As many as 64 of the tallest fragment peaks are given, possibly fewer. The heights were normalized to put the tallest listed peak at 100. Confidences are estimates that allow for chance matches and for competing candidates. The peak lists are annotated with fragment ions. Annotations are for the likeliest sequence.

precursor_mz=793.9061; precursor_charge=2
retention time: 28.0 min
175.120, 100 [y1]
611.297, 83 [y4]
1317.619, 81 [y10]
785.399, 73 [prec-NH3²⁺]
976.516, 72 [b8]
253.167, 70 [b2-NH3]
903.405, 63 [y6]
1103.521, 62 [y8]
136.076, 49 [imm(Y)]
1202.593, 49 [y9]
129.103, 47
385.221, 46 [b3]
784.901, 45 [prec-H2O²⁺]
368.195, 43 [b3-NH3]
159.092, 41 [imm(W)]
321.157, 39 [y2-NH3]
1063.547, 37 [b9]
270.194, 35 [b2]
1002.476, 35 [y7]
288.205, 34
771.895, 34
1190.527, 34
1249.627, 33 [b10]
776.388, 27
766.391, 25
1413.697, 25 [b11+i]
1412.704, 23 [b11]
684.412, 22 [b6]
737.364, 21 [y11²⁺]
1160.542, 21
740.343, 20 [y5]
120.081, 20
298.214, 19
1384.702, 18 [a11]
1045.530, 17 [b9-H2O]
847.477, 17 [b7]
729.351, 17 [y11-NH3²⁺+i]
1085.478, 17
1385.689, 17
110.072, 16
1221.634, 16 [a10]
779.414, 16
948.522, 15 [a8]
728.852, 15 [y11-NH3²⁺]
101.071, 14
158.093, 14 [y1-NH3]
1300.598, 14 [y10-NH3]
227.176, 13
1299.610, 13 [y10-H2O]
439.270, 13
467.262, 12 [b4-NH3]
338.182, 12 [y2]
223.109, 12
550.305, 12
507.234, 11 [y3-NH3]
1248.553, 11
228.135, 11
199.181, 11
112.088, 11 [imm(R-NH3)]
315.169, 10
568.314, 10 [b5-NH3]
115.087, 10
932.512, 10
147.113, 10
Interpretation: LRDVTVYESWYR
ID confidence: 0.99
Other contenders: none
Modified residues: none; Calculated monoisotopic mass: 1585.7889 Da; Intensity explained: 75%; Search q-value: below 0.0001

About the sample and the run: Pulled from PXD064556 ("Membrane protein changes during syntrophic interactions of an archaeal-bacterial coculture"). Species listed for the study: Nitratidesulfovibrio vulgaris str. Hildenborough and Methanococcus maripaludis S2. Sample conditions: material: whole cells; medium: CCMA medium, anaerobic, 37 °C; time: stationary phase. Cleaved with trypsin. Recorded with HCD fragmentation (instrument: Orbitrap Exploris 480).